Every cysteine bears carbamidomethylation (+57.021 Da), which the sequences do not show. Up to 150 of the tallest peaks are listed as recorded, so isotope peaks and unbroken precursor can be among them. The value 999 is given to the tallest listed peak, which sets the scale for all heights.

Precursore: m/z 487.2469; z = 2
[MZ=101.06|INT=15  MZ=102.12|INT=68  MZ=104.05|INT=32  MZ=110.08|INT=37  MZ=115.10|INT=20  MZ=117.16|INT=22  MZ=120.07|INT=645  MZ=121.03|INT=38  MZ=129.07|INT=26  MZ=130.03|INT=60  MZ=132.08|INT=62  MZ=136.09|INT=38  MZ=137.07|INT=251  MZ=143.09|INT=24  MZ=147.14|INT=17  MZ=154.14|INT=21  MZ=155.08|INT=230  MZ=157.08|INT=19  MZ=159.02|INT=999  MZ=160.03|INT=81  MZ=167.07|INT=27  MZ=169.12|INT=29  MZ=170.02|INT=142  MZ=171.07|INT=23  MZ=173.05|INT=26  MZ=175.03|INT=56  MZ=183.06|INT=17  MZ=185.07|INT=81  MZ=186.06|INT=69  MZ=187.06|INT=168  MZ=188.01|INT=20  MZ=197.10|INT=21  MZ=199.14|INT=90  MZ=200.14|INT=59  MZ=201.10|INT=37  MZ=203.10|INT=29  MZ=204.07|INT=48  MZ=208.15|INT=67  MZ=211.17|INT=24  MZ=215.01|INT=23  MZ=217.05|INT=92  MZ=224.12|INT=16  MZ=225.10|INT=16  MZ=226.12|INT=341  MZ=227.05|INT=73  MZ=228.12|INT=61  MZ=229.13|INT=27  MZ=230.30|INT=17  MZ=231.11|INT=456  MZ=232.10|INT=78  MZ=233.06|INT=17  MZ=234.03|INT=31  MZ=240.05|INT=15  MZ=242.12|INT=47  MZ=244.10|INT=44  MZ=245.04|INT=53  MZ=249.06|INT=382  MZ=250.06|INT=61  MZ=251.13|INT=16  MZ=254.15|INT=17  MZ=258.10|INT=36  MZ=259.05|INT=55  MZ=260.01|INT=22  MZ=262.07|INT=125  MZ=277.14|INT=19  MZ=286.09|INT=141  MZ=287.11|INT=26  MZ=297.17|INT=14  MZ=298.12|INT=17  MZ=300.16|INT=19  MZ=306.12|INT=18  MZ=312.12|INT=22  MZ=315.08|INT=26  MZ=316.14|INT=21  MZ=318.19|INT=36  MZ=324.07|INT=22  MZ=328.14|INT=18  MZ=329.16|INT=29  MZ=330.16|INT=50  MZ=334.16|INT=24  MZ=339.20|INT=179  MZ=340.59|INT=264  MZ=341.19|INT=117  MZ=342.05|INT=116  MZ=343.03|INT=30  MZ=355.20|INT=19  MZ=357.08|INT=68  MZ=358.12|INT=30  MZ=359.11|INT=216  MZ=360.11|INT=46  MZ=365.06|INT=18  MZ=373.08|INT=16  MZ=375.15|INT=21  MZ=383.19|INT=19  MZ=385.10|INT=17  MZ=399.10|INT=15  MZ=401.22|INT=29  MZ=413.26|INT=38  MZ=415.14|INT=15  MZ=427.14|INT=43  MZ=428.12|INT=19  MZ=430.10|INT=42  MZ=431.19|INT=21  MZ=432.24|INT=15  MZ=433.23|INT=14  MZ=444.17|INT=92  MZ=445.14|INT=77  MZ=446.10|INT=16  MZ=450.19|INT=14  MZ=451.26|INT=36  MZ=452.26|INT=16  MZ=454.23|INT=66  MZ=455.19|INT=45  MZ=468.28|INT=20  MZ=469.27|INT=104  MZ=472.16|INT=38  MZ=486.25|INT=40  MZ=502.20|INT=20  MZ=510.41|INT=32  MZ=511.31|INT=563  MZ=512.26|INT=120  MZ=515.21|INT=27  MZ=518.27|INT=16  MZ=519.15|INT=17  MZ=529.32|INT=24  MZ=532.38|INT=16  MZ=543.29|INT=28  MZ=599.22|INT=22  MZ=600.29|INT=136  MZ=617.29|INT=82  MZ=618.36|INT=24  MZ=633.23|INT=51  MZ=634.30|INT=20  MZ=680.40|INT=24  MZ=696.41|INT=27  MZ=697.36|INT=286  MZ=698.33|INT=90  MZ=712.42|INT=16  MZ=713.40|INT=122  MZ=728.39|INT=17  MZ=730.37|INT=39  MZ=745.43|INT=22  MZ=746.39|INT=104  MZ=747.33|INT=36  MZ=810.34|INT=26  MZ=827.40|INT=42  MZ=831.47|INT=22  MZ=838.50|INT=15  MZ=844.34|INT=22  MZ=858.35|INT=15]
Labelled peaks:
* 155.08 = y1
* 226.12 = y2
* 339.20 = y3
* 454.23 = y4
* 511.31 = y5
* 697.36 = y6
* 844.34 = y7
* 137.07 = y1-H2O
* 208.15 = y2-H2O
* 827.40 = y7-NH3
* 259.05 = b2-H2O
* 617.29 = b5-H2O
* 730.37 = b6-H2O
* 249.06 = a2
* 120.07 = imm. F
* 159.02 = imm. W
* 512.26 = y5 13C
* 618.36 = b5-H2O 13C
* 698.33 = y6 13C
Sequences that fit: {"EFWGDIAK[Label:13C(6)15N(2)]": "99%"}
Mods: a heavy SILAC label on K8
Chemical formula: C40[13C]6H64N8[15N]2O13
Theoretical neutral mass: 972.4796 Da
Precursor mass error: -0.4 ppm
Bonds covered: 7 of 7
From protein: Acetyl-coenzyme A synthetase, cytoplasmic (ACSS2, Q9NR19)
Measured neutral mass: 972.479 Da
Residues whose order the peaks leave open: none

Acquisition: The sample was prepared from Homo sapiens. The experiment used Orbitrap Fusion as its mass spectrometer. Fragments were measured at unit resolution, so match them within 0.5 m/z.